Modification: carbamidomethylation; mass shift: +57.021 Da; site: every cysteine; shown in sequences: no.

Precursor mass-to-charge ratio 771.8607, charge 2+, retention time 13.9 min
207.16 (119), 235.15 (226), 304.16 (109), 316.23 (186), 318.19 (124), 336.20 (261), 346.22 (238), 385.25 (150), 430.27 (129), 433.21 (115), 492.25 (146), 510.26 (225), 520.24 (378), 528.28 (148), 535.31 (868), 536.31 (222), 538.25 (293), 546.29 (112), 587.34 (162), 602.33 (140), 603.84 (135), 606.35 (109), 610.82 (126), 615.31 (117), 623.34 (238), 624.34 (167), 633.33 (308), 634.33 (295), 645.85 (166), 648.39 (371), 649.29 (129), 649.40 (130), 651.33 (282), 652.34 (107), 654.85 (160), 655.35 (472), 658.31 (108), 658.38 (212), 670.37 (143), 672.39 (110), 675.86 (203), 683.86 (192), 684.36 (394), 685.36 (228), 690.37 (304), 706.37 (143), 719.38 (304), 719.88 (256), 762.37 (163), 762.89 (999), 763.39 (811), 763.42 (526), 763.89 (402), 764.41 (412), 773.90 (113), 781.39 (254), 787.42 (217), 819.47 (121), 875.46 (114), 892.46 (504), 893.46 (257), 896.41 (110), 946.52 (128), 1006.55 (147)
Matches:
1. YATDSIEDLKTEAS (confidence 0.99)
Modified residues: none
Elemental formula: C65H103N15O28
Calculated mass: 1541.7097 Da
Precursor mass error: -1.8 ppm
Bonds covered: 9 of 13
Protein match: Meiotic sister chromatid recombination protein 1 (MSC1, Q03104)
Position in protein: 50-63
Measured neutral mass: 1541.707 Da
Order not fixed by the main ion series: D4-S5, K10-A13
Annotated peaks:
| m/z | ion |
|---|---|
| 762.89 | precursor-H2O++ |
| 535.31 | y5+ |
| 763.39 | y7+ |
| 892.46 | y8+ |
| 520.24 | b5-H2O+ |
| 648.39 | y6+ |
| 633.33 | b6-H2O+ |
| 690.37 | y13++ |
| 719.38 | b13++ |
| 538.25 | b5+ |
| 651.33 | b6+ |
| 336.20 | b3+ |
| 893.46 | y8+ isotope |
| 623.34 | a6+ |
| 235.15 | b2+ |
| 510.26 | a5+ |
| 536.31 | y5+ isotope |
| 762.37 | b7-H2O+ |
| 654.85 | y12++ |
| 649.29 | y6+ isotope |
| 318.19 | b3-H2O+ |
| 207.16 | a2+ |
| 433.21 | b4-H2O+ |
| 875.46 | y8-NH3+ |
| 652.34 | b6+ isotope |

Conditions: Taxon: Saccharomyces cerevisiae. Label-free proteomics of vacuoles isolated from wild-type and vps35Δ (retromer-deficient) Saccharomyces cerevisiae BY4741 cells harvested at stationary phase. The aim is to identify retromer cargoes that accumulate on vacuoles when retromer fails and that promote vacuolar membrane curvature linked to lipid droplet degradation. Sample conditions: strain: BY4741; material: isolated vacuoles; genotype: vps35 deletion; time: stationary phase. Peptides were generated by digestion with trypsin. Fragments were measured at unit resolution, so match them within 0.5 m/z.